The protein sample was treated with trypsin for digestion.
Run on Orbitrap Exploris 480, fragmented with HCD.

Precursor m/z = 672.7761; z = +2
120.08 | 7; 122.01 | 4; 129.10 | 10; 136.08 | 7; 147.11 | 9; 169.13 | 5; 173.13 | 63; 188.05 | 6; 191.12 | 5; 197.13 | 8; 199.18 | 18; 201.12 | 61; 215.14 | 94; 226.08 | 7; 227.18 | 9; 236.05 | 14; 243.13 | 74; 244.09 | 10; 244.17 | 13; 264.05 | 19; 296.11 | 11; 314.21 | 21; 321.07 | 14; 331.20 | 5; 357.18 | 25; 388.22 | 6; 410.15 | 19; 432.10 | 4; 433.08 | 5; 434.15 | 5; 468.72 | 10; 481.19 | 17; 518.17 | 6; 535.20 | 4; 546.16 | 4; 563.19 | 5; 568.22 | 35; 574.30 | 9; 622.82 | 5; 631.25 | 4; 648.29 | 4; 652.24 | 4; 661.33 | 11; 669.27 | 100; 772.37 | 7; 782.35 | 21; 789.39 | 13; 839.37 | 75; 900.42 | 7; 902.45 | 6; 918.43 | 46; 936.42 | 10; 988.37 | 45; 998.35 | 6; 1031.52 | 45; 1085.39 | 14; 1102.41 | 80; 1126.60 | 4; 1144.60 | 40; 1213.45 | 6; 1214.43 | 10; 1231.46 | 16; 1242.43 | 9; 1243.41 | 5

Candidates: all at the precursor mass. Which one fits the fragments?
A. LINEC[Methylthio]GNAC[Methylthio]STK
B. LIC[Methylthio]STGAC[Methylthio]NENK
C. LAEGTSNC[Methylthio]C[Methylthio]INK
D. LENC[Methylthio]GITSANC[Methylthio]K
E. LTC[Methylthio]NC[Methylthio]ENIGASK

D = LENC[Methylthio]GITSANC[Methylthio]K. Matched b and y ions stand at 4 for A, 3 for B, 2 for C, 14 for D and 3 for E.

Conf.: 0.99
Identified fragments: 147.11 [y1+]; 296.11 [y2+]; 410.15 [y3+]; 481.19 [y4+]; 568.22 [y5+]; 669.27 [y6+]; 782.35 [y7+]; 839.37 [y8+]; 988.37 [y9+]; 1102.41 [y10+]; 1231.46 [y11+]; 243.13 [b2+]; 357.18 [b3+]; 563.19 [b5+]; 129.10 [y1-H2O+]; 652.24 [y6-NH3+]; 1085.39 [y10-NH3+]; 1213.45 [y11-H2O+]; 1214.43 [y11-NH3+]; 215.14 [a2+]; 535.20 [a5+]; 226.08 [int(EN-H2O)]; 236.05 [int(NC[Methylthio]-CO)]; 244.09 [int(EN)]; 264.05 [int(NC[Methylthio])]; 321.07 [int(NC[Methylthio]G)]; 434.15 [int(NC[Methylthio]GI)]
Apparently also in the isolation window: TVIIEQSWGSPK, charge 2, m/z 672.86; its peaks: 201.12 [b2+]; 244.17 [y2+]; 314.21 [b3+]; 331.20 [y3+]; 388.22 [y4+]; 574.30 [y5+]; 661.33 [y6+]; 789.39 [y7+]; 918.43 [y8+]; 1031.52 [y9+]; 1144.60 [y10+]